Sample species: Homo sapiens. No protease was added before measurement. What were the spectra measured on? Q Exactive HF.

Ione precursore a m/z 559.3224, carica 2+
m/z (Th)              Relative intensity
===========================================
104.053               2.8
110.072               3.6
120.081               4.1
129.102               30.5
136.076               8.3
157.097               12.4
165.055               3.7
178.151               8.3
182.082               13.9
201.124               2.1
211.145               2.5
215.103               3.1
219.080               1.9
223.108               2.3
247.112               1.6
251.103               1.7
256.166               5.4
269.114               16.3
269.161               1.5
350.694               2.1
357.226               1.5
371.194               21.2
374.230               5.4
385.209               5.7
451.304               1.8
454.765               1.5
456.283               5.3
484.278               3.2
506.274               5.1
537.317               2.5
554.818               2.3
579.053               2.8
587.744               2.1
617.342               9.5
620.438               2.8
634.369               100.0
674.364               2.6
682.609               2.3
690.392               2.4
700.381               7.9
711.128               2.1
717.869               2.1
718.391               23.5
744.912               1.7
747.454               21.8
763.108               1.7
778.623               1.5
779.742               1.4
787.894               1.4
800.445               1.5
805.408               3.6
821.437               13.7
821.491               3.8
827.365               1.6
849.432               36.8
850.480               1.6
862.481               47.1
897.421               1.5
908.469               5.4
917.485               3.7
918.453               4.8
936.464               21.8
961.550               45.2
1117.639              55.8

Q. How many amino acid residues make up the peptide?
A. It contains 10 residues.

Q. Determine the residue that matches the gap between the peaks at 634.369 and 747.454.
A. The distance between the peaks is 113.085, which fits the residue mass of leucine or isoleucine (L/I), 113.084.

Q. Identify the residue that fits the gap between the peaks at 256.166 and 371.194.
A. The gap equals 115.028 and corresponds to aspartate (D), which has a residue mass of 115.027.

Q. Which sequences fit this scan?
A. GVVDIPFRSK
Estimated probability: 99%
Other contenders: none in contention

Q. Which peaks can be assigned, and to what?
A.
- Imm-F, 120.081
- a2, 129.102
- b2, 157.097
- internal IP, 211.145
- internal VD, 215.103
- b3, 256.166
- b4, 371.194
- y6++, 374.230
- a5, 456.283
- b5, 484.278
- y4, 537.317
- y5-NH3, 617.342
- y5, 634.369
- y6, 747.454
- y7, 862.481
- y8, 961.550
- precursor, 1117.639